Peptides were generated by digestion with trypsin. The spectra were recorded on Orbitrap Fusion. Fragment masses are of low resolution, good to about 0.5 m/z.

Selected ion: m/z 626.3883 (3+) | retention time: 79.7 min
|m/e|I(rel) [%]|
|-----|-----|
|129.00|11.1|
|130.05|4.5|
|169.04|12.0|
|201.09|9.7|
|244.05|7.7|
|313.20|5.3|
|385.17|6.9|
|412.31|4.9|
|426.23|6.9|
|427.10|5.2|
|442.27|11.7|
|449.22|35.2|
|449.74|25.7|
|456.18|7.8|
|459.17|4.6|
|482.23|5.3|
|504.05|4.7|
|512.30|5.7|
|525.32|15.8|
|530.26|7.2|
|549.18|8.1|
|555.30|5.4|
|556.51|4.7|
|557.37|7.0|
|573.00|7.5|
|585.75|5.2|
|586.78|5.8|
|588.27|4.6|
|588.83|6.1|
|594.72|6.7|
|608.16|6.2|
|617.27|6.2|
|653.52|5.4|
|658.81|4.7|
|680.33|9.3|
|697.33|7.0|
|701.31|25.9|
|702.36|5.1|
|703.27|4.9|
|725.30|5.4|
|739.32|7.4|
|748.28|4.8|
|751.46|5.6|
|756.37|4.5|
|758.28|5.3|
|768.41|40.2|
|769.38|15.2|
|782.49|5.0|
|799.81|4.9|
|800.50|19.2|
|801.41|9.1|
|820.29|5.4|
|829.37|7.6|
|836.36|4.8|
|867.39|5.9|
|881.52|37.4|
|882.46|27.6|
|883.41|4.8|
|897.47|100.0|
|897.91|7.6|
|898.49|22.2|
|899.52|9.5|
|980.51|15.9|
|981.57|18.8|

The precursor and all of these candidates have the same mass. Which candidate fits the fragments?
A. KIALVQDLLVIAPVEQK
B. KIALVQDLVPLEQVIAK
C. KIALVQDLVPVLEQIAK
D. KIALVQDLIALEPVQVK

The answer is C, KIALVQDLVPVLEQIAK. Matched b and y ions stand at 11 for A, 13 for B, 17 for C and 12 for D.

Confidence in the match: confident
Annotation: 129.00 y1-H2O, 201.09 y2-NH3, 426.23 b4, 442.27 y4-NH3, 449.22 y8^2, 459.17 y4, 525.32 b5, 555.30 y10^2, 588.27 y5, 588.83 b11^2, 653.52 b6, 701.31 y6, 702.36 y6 isotope, 768.41 b7, 769.38 b7 isotope, 800.50 y7, 801.41 y7 isotope, 881.52 b8, 897.47 y8, 980.51 b9